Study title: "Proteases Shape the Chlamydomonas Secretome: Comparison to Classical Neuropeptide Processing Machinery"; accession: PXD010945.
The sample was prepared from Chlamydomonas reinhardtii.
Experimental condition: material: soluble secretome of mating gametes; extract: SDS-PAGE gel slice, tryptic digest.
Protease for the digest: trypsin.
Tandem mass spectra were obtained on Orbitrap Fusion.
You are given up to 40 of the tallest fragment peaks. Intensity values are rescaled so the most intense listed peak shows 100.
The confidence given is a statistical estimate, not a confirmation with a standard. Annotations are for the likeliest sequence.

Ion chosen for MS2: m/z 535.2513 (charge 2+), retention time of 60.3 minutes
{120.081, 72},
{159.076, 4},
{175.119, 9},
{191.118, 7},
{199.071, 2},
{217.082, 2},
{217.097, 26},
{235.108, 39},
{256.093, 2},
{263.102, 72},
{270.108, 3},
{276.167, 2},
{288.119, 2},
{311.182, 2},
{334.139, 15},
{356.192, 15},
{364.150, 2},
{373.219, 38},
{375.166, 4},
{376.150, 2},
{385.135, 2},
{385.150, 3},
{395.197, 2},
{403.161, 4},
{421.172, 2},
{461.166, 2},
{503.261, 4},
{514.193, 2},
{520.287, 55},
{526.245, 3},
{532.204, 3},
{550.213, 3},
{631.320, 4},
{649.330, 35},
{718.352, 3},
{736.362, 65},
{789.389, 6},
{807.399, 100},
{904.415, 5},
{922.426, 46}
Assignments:
- 175.119: y1+ +R
- 276.167: y2+ +T
- 373.219: y3+ +P
- 520.287: y4+ +F
- 649.330: y5+ +E
- 736.362: y6+ +S
- 807.399: y7+ +A
- 922.426: y8+ +D
- 263.102: b2+ +FD
- 334.139: b3+ +A
- 421.172: b4+ +S
- 550.213: b5+ +E
- 356.192: y3-NH3+
- 503.261: y4-NH3+
- 631.320: y5-H2O+
- 718.352: y6-H2O+
- 789.389: y7-H2O+
- 395.197: y7-H2O++
- 904.415: y8-H2O+
- 403.161: b4-H2O+
- 532.204: b5-H2O+
- 235.108: a2+
- 526.245: precursor-H2O++
- 159.076: int(AS)
- 199.071: int(SE-H2O)
- 217.082: int(SE)
- 270.108: int(ASE-H2O)
- 288.119: int(ASE)
- 364.150: int(SEF)
- 120.081: imm. F
Match: FDASEFPTR
Confidence: 0.99
Monoisotopic mass: 1068.4876 Da | Precursor error: +0.4 ppm | Cleavages seen: 8 of 8 | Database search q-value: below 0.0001 | Protein: 3-oxoacyl-[acyl-carrier-protein] synthase (CHLRE_11g467723v5, A0A2K3D7U3) | Observed mass: 1068.488 Da